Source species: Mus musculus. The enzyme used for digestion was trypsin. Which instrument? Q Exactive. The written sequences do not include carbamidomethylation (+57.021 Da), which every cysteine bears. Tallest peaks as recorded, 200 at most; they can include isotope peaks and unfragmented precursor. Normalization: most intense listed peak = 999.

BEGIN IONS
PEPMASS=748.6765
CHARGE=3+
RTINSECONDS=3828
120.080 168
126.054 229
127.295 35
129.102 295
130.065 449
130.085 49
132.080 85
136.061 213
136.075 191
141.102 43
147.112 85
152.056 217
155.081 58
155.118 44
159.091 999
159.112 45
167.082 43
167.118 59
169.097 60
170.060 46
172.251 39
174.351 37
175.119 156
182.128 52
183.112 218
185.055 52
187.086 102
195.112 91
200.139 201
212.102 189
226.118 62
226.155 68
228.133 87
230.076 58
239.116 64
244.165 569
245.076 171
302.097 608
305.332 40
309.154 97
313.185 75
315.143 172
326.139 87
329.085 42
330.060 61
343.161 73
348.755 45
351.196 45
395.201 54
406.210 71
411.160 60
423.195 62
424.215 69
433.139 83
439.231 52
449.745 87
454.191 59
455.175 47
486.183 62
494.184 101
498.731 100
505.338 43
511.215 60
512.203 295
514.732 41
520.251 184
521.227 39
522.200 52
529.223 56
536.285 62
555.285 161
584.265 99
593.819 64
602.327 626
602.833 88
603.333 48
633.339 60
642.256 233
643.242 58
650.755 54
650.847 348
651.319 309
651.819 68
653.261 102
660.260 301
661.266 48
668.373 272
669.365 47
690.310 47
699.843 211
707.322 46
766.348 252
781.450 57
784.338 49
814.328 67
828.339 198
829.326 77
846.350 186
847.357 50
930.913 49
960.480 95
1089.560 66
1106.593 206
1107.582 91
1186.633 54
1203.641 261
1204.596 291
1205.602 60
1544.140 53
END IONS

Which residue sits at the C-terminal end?
K = lysine.

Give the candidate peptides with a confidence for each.
QVDEGMWPPPNNLLNQS[+79.9663]PK, very strong, 99%

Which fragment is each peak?
- 159.091: immonium W
- 602.327: y11-H3PO4++
- 302.097: internal DEG
- 244.165: y2+
- 650.847: y12-H3PO4++
- 651.319: y11++
- 660.260: b6+
- 512.203: b5-NH3+
- 129.102: y1-H2O+
- 668.373: y6-H3PO4+
- 1203.641: y11-H3PO4+
- 766.348: y6+
- 642.256: b6-H2O+
- 699.843: y12++
- 1106.593: y10-H3PO4+
- 200.139: a2+
- 828.339: b7-H2O+
- 212.102: internal PN
- 846.350: b7+
- 520.251: internal PPPNN
- 245.076: internal DE
- 555.285: y5-H3PO4+
- 653.261: y5+
- 309.154: internal PPN
- 195.112: internal PP
- 602.833: y11-H3PO4++ 13C
- 326.139: b3-NH3+
- 228.133: b2+
- 147.112: y1+
- 433.139: internal DEGM
- 829.326: b7-NH3+
- 313.185: y3-H3PO4+
- 343.161: b3+
- 406.210: internal PPPN
- 651.819: y11++ 13C
- 226.155: y2-H2O+
- 536.285: internal PPNNL
- 423.195: internal PPNN
- 411.160: y3+
- 511.215: b5-H2O+
- 454.191: b4-H2O+
- 167.118: internal PP-CO
- 643.242: b6-NH3+
- 781.450: y7-H3PO4+
- 529.223: b5+
- 439.231: internal PNNL
- 522.200: y4-NH3+
- 847.357: b7+ 13C
- 130.085: y1-NH3+
- 603.333: y11-H3PO4++ 13C2
- 661.266: b6+ 13C
- 455.175: b4-NH3+

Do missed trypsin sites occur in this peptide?
None present.

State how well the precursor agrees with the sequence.
Referenced to the computed m/z of 748.6767, the error is -0.2 ppm.

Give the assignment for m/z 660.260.
The ion at m/z 660.260 is b6+, corresponding to the first 6 residues (QVDEGM), charge 1+.